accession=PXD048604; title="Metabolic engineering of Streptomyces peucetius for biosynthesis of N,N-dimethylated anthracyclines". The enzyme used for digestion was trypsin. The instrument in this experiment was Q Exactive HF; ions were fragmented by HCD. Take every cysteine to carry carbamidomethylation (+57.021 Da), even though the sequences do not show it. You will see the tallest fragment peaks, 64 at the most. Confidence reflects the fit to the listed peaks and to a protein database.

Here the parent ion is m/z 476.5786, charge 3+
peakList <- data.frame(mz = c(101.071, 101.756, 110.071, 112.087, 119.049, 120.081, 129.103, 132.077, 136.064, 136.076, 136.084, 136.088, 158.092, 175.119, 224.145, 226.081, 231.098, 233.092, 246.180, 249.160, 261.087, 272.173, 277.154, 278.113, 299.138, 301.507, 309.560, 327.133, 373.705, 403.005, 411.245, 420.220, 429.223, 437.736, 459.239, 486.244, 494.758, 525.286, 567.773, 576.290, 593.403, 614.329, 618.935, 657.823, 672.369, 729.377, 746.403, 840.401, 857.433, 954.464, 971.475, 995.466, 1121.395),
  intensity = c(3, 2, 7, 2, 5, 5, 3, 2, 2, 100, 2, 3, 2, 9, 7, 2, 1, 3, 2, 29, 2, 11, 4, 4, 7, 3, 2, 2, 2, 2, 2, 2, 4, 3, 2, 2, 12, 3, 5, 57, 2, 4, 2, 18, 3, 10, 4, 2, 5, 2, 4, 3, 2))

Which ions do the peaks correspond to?
| m/z | ion |
|---|---|
| 175.119 | y1+ +R |
| 272.173 | y2+ +P |
| 746.403 | y6+ |
| 373.705 | y6++ |
| 437.736 | y7++ +Q |
| 494.758 | y8++ +N |
| 576.290 | y9++ +Y |
| 657.823 | y10++ +Y |
| 277.154 | b2+ +LY |
| 158.092 | y1-NH3+ |
| 411.245 | y3-NH3+ |
| 525.286 | y4-NH3+ |
| 729.377 | y6-NH3+ |
| 857.433 | y7-NH3+ |
| 429.223 | y7-NH3++ |
| 971.475 | y8-NH3+ |
| 486.244 | y8-NH3++ |
| 567.773 | y9-NH3++ |
| 249.160 | a2+ |
| 278.113 | int. YN |
| 299.138 | int. YY-CO |
| 327.133 | int. YY |
| 101.071 | Imm-Q |
| 112.087 | Imm-R-NH3 |
| 120.081 | Imm-F |
| 136.076 | Imm-Y |

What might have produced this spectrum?
LYYNQGFNRPR
Match probability: 99%

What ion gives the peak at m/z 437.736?
The ion y7++ accounts for m/z 437.736: the last 7 residues (QGFNRPR), charge 2+.

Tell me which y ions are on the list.
y1, y2, y6, y7, y8, y9 and y10.

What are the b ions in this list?
b2.

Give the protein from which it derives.
Mycothiol S-conjugate amidase (mca, A0ABY6IAR1), residues 178 to 188.